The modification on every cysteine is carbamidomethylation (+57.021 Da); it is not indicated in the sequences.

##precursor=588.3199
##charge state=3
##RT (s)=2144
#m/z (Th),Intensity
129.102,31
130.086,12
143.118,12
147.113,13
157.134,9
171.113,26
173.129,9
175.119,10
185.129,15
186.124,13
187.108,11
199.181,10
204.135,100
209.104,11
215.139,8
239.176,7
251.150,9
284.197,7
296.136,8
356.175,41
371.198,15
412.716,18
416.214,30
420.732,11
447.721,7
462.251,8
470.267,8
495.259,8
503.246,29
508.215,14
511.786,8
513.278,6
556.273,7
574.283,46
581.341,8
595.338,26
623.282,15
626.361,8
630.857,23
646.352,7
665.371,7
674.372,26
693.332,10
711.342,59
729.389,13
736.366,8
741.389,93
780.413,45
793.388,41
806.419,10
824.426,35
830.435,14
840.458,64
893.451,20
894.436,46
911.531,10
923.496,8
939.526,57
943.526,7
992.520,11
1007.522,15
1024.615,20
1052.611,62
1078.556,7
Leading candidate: LRDAGLDVVLHASPDGK [high, 99%]
Mods: none | Precursor mass error: +0.3 ppm | Matched intensity: 74% | Bond coverage: 11 of 16 | From protein: Histidine--tRNA ligase (hisS, Q0K963) | Protein positions: 370-386 | Measured neutral mass: 1761.938 Da | Order taken from the database: L1-G5, P14-D15
Fragment annotation: y1 +K 147.11 | y2 +G 204.14 | y4 +PD 416.21 | y5 +S 503.25 | y6 +A 574.28 | y7 +H 711.34 | y7 2+ 356.18 | y8 +L 824.43 | y8 2+ 412.72 | y9 +V 923.50 | y9 2+ 462.25 | y10 2+ +V 511.79 | b5 513.28 | b6 +L 626.36 | b7 +D 741.39 | b7 2+ 371.20 | b8 +V 840.46 | b8 2+ 420.73 | b9 +V 939.53 | b9 2+ 470.27 | b10 +L 1052.61 | b11 2+ +H 595.34 | b12 2+ +A 630.86 | b13 2+ +S 674.37 | b15 2+ +PD 780.41 | y1-H2O 129.10 | y1-NH3 130.09 | y2-H2O 186.12 | y2-NH3 187.11 | y6-H2O 556.27 | y7-H2O 693.33 | y8-H2O 806.42 | b13-H2O 2+ 665.37 | a9 911.53 | a10 1024.62 | int(HA) 209.10 | int(LH) 251.15 | int(HAS) 296.14
Further peaks fit a co-eluting peptide: VALTGLTM[+15.9949]AER [z=2] - b2 171.11 | y1 175.12 | b3 284.20 | y5 623.28 | y6 736.37 | y7 793.39 | y8 894.44 | y9 1007.52 | y10 1078.56

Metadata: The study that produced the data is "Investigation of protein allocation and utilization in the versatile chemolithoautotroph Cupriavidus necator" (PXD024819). Organism: Cupriavidus necator H16. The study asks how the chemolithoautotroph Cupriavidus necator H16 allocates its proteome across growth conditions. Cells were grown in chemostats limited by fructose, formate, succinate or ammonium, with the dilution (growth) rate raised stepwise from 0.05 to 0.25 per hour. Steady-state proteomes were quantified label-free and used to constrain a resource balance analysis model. Conditions of this sample: strain: H16 (DSM 428); genome: GCA_000009285.2; material: whole cells; setting: chemostat steady state; medium: minimal medium, ammonium limitation (fructose carbon source); dilution rate: 0.25 per hour. Digestion enzyme: trypsin. Mass spectrometer: Q Exactive HF. Fragmentation method: HCD.